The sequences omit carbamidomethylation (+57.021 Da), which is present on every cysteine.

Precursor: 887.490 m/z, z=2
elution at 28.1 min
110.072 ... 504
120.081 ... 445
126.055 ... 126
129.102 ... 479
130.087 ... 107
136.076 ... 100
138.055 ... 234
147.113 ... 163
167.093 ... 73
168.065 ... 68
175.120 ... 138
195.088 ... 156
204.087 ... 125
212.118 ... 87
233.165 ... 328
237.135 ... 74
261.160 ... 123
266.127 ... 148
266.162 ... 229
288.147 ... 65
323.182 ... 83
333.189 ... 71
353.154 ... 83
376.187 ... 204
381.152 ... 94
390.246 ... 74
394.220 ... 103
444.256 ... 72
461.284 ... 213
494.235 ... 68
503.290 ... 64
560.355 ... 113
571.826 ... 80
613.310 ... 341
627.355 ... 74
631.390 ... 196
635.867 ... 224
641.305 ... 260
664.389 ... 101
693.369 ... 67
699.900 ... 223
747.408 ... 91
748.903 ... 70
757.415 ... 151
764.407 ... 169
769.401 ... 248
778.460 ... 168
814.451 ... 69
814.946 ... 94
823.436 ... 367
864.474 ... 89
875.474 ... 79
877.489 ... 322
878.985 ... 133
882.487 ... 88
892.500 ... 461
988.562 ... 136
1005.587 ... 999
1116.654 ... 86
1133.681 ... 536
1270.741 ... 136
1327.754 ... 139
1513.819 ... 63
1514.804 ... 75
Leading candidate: FLDAGHKLNFAVASRK
Confidence in the match: confident
Modified residues: none
Formula: C81H128N24O21
Calculated monoisotopic mass: 1772.9686 Da
Intensity explained: 77%
Bonds covered: 13 of 15
Source protein: Protein disulfide-isomerase A3 (PDIA3, P30101)
Location: 290-305
Taxon: Homo sapiens
Residues the ladder does not order: F1-L2, S14-R15
Annotated peaks:
110.072 ... 504 "imm H"
120.081 ... 445 "imm F"
126.055 ... 126 "unassigned"
129.102 ... 479 "y1-H2O+"
130.087 ... 107 "y1-NH3+"
136.076 ... 100 "unassigned"
138.055 ... 234 "unassigned"
147.113 ... 163 "y1+"
167.093 ... 73 "int(GH-CO)"
168.065 ... 68 "unassigned"
175.120 ... 138 "unassigned"
195.088 ... 156 "int(GH)"
204.087 ... 125 "unassigned"
212.118 ... 87 "unassigned"
233.165 ... 328 "a2+"
237.135 ... 74 "unassigned"
261.160 ... 123 "b2+"
266.127 ... 148 "int(AGH)"
266.162 ... 229 "int(HK)"
288.147 ... 65 "unassigned"
323.182 ... 83 "int(GHK)"
333.189 ... 71 "unassigned"
353.154 ... 83 "unassigned"
376.187 ... 204 "b3+"
381.152 ... 94 "int(DAGH)"
390.246 ... 74 "y3+"
394.220 ... 103 "int(AGHK)"
444.256 ... 72 "y4-NH3+"
461.284 ... 213 "y4+"
494.235 ... 68 "unassigned"
503.290 ... 64 "y9++"
560.355 ... 113 "y5+"
571.826 ... 80 "unassigned"
613.310 ... 341 "a6+"
627.355 ... 74 "y11-NH3++"
631.390 ... 196 "y6+"
635.867 ... 224 "y11++"
641.305 ... 260 "b6+"
664.389 ... 101 "y12++"
693.369 ... 67 "unassigned"
699.900 ... 223 "y13++"
747.408 ... 91 "unassigned"
748.903 ... 70 "y14-NH3++"
757.415 ... 151 "y14++"
764.407 ... 169 "unassigned"
769.401 ... 248 "b7+"
778.460 ... 168 "y7+"
814.451 ... 69 "unassigned"
814.946 ... 94 "unassigned"
823.436 ... 367 "unassigned"
864.474 ... 89 "b8-H2O+"
875.474 ... 79 "y8-NH3+"
877.489 ... 322 "unassigned"
878.985 ... 133 "parent-NH3++"
882.487 ... 88 "b8+"
892.500 ... 461 "y8+"
988.562 ... 136 "y9-NH3+"
1005.587 ... 999 "y9+"
1116.654 ... 86 "y10-NH3+"
1133.681 ... 536 "y10+"
1270.741 ... 136 "y11+"
1327.754 ... 139 "y12+"
1513.819 ... 63 "y14+"
1514.804 ... 75 "unassigned"

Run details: Biological source: Homo sapiens. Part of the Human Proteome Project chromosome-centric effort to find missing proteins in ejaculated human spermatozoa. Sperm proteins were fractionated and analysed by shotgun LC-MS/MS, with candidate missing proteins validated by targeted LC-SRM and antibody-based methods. Proteolytic enzyme: trypsin. The experiment used HCD for fragmentation.